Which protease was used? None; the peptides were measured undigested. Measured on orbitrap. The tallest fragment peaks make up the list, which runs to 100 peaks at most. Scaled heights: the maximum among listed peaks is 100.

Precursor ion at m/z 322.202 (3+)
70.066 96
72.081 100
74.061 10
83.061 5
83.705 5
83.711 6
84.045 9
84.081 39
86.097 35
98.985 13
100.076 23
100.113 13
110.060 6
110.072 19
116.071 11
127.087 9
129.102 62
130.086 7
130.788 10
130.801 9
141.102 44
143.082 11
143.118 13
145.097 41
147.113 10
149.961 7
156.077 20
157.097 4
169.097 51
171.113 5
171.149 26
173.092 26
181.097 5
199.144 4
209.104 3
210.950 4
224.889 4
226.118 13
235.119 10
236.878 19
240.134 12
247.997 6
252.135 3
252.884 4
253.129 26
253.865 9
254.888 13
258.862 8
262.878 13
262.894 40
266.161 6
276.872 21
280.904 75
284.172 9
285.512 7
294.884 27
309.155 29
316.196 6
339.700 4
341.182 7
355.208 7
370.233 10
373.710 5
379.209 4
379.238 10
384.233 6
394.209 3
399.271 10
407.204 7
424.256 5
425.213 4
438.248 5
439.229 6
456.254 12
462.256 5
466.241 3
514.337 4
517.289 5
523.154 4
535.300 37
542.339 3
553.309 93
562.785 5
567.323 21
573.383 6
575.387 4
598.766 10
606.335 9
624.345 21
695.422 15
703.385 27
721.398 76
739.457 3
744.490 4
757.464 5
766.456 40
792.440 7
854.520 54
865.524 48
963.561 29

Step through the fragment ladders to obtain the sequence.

Precursor m/z 322.202, charge 3+, neutral mass 963.584 Da.

y ladder, starting at 19.018 for water plus a proton, read from the C-terminus:
y1 156.077: +137.059 = H
y2 253.129: +97.052 = P
y4 439.229: +186.100 = a gap that could be S + V
y5 567.323: +128.094 = K
y6 695.422: +128.099 = K
y7 766.456: +71.034 = A
y8 865.524: +99.068 = V
Last y ion to MH+: 99.07 = V

Result: VVAKK{186.100}PH, incomplete where a mass is shown.

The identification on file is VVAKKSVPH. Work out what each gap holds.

186.100 = SV (calculated 186.100)
Total: 963.587 Da calculated, 963.584 Da from the precursor.

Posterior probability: 99%
Annotated peaks: 70.066 (Imm-P), 72.081 (Imm-V), 84.081 (Imm-K-17), 110.072 (Imm-H), 156.077 (y1), 171.149 (a2), 199.144 (b2), 235.119 (y2-18), 253.129 (y2), 316.196 (prec-18^3), 339.700 (y6-17^2), 424.256 (y8-18^2), 439.229 (y4), 567.323 (y5), 695.422 (y6), 766.456 (y7), 865.524 (y8)
Looks chimeric with: ATAPAPTAHK, charge 3, m/z 322.18; its peaks: 147.113 (y1), 173.092 (b2), 284.172 (y2), 341.182 (b4), 355.208 (y3), 456.254 (y4), 553.309 (y5), 624.345 (y6), 721.398 (y7), 792.440 (y8)